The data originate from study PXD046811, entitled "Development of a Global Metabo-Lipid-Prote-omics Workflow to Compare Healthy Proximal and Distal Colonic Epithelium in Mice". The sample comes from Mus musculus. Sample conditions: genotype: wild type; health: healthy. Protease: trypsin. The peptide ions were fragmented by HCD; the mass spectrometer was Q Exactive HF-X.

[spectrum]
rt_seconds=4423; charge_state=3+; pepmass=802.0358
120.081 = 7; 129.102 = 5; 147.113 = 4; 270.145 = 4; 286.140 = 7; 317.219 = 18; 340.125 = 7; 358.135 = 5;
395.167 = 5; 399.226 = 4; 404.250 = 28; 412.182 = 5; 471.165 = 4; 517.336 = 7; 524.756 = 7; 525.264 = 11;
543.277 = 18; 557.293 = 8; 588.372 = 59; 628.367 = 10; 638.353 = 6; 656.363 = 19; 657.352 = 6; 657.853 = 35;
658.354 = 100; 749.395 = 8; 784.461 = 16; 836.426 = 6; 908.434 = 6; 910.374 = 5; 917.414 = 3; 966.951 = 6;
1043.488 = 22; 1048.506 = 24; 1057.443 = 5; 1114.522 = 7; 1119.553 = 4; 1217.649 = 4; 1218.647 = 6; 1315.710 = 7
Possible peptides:
1. SC(+57.02)DKGQSFFVEAPDSPATAAYR, 90%
Modifications: carbamidomethylation on C2 | Formula: C104H154N28O36S | Theoretical neutral mass: 2403.0801 Da | Precursor mass error: +2.3 ppm | Bonds covered: 6 of 21 | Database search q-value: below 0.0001 | Source protein: Cytosolic Fe-S cluster assembly factor NUBP1 (Nubp1, Q9R060) | Location: 276-297 | Organism: Mus musculus | Precursor neutral mass: 2403.086 Da | Residues the ladder does not order: S1-F8, V10-E11, P13-D14, P16-R22
What each peak is: 120.081 -> imm(F) | 524.756 -> y10++ | 749.395 -> y7+ | 836.426 -> y8+ | 910.374 -> b8+ | 1048.506 -> y10+ | 1057.443 -> b9+ | 1119.553 -> y11+